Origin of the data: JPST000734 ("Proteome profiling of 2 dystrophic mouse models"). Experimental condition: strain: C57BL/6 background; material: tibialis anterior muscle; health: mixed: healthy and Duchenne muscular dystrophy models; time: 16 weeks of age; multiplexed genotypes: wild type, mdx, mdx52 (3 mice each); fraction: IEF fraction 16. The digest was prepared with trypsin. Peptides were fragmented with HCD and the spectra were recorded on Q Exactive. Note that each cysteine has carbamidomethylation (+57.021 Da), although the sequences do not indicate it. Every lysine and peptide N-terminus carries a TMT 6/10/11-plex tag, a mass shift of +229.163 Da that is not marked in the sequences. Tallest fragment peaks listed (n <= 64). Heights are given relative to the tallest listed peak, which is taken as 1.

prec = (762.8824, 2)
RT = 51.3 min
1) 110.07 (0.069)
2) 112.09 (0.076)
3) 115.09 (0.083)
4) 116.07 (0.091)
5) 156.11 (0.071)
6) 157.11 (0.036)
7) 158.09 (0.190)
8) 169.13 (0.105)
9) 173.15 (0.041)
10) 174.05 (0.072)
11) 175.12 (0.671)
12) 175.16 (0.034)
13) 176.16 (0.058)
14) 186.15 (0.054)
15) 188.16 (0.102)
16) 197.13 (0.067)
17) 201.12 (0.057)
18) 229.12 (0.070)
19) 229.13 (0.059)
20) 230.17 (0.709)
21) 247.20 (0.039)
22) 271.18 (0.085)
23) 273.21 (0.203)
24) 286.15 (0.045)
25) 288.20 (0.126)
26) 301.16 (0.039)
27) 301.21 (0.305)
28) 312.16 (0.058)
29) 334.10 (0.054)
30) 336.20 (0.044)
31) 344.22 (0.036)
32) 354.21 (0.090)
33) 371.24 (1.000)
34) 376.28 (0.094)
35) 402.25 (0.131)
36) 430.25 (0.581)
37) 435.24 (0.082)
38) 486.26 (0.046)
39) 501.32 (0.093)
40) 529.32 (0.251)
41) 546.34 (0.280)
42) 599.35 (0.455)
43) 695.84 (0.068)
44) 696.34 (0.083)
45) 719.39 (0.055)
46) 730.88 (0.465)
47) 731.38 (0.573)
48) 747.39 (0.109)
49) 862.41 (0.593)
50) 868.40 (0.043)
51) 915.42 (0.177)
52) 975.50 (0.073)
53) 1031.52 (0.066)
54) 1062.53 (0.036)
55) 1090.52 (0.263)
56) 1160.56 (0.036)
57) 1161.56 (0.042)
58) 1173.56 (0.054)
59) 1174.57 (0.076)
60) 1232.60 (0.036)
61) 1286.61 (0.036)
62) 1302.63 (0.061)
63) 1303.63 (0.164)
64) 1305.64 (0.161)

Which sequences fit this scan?
1. AEVW(diox)DLDM(ox)LR | 0.90

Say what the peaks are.
175.12 is y1, 288.20 is y2, 435.24 is y3, 301.21 is b1, 430.25 is b2, 529.32 is b3, 747.39 is b4, 862.41 is b5, 975.50 is b6, 1090.52 is b7, 157.11 is y1-H2O, 158.09 is y1-NH3, 271.18 is y2-NH3, 371.24 is y3-CH4SO, 486.26 is y4-CH4SO, 599.35 is y5-CH4SO, 1031.52 is y8-CH4SO, 1160.56 is y9-CH4SO, 1173.56 is b8-CH4SO, 273.21 is a1, 402.25 is a2, 501.32 is a3, 719.39 is a4, 1062.53 is a7, 730.88 is prec-CH4SO 2+, 112.09 is immonium R-NH3, 230.17 is tag ion, 731.38 is prec-CH4SO 2+ 13C, 1161.56 is y9-CH4SO 13C, 1174.57 is b8-CH4SO 13C